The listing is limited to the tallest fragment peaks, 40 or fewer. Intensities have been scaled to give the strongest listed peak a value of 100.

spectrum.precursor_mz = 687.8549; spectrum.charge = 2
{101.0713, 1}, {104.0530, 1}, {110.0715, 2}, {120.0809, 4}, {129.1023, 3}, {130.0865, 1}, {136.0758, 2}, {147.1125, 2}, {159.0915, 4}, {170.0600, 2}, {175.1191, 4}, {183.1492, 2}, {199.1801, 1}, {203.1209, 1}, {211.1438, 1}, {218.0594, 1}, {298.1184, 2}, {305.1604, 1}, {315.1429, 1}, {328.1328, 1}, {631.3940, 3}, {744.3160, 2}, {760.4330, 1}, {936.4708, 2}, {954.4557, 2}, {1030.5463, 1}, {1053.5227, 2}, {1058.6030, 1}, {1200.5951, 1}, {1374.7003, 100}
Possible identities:
1) C(pyrocam)AIMREPLVFR - fair
Observed mass: 1373.695 Da
Interpreted peaks: y1 +R at 175.1191, y5 at 631.3940, y6 +E at 760.4330, b3 +C(pyrocam)AI at 328.1328, b6 +MRE at 744.3160, b8 +PL at 954.4557, b9 +V at 1053.5227, b10 +F at 1200.5951, y2-NH3 at 305.1604, y8-NH3 at 1030.5463, precursor at 1374.7003, imm. M at 104.0530, imm. F at 120.0809

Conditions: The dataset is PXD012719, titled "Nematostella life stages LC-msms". The sample was obtained from Nematostella vectensis. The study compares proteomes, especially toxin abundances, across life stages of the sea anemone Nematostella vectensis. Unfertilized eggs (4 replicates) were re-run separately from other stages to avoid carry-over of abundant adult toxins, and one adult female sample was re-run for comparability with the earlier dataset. The peptides come from proteins digested with trypsin. Instrument for these spectra: Q Exactive. Fragment m/z values are singly charged equivalents where a charge could be assigned, and as recorded otherwise.